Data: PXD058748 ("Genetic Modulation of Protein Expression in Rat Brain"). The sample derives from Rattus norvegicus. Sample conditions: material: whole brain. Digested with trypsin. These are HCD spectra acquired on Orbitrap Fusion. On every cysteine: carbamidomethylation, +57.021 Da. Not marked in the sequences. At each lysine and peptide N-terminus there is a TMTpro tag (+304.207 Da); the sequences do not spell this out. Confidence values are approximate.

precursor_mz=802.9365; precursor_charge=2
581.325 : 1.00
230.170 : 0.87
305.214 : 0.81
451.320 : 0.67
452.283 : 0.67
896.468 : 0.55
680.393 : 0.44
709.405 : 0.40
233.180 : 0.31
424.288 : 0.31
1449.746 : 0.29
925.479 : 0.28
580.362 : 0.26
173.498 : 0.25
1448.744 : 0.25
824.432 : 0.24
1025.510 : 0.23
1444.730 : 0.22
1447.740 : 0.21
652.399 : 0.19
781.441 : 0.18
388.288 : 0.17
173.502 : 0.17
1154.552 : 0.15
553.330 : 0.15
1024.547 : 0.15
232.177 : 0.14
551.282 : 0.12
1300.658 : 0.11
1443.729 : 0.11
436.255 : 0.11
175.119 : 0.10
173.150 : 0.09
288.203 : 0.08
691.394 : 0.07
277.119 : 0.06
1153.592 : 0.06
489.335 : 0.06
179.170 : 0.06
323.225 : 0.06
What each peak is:
451.320 → y1
580.362 → y2
709.405 → y3
824.432 → y4
925.479 → y5
1024.547 → y6
1153.592 → y7
452.283 → b1
581.325 → b2
680.393 → b3
781.441 → b4
896.468 → b5
1025.510 → b6
1154.552 → b7
691.394 → y3-H2O
424.288 → a1
553.330 → a2
652.399 → a3
305.214 → intact tag
Leading candidate: FEVTDEEK
Posterior probability: 99%
Close rivals: none
Formula: C59[13C]14H115N11[15N]4O24
Mass error: -0.4 ppm
Intensity explained: 64%
Bonds covered: 7 of 7
Order not shown by the fragments: none